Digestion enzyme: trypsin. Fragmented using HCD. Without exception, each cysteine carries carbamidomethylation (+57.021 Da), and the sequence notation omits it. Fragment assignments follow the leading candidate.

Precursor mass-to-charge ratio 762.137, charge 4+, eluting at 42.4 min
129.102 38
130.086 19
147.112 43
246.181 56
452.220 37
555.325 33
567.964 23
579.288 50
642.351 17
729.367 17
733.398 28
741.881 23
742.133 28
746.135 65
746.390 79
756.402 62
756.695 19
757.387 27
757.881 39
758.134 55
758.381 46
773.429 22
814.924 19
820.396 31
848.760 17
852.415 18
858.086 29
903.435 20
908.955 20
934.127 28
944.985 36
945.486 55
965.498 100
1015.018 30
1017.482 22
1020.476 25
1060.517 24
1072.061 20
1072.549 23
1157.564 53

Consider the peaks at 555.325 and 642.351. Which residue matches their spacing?
Observed difference: 87.026. Matching residue: serine (S). Residue mass: 87.032.

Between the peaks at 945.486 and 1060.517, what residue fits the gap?
Taking the difference yields 115.031, in agreement with aspartate (D), residue mass 115.027.

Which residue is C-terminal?
Lysine, K.

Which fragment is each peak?
965.50: y16++ | 746.39: precursor-CH4SO++++ isotope | 746.14: precursor-CH4SO++++ | 756.40: b7 | 246.18: y2 | 945.49: y8 | 758.13: precursor-NH3++++ isotope | 1157.56: y10 | 579.29: y10++ | 758.38: precursor-NH3++++ 2nd isotope | 147.11: y1 | 757.88: precursor-NH3++++ | 129.10: y1-H2O | 452.22: b8++ | 944.99: b16++ | 555.33: b5 | 820.40: b21+++ | 1015.02: y17++ | 858.09: b22+++ | 934.13: b24+++ | 1060.52: y9 | 741.88: b13-H2O++ | 567.96: y14+++ | 1017.48: b9 | 908.96: y15++ | 903.44: b8 | 1072.06: y18++ | 814.92: b14++ | 130.09: y1-NH3 | 642.35: b6

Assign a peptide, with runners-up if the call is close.
DRVALSNM(ox)NVIDRKPYPDDENLVEVK
Confidence: 99%

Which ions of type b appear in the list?
b5, b6, b7, b8, b9, b14, b16, b21, b22 and b24.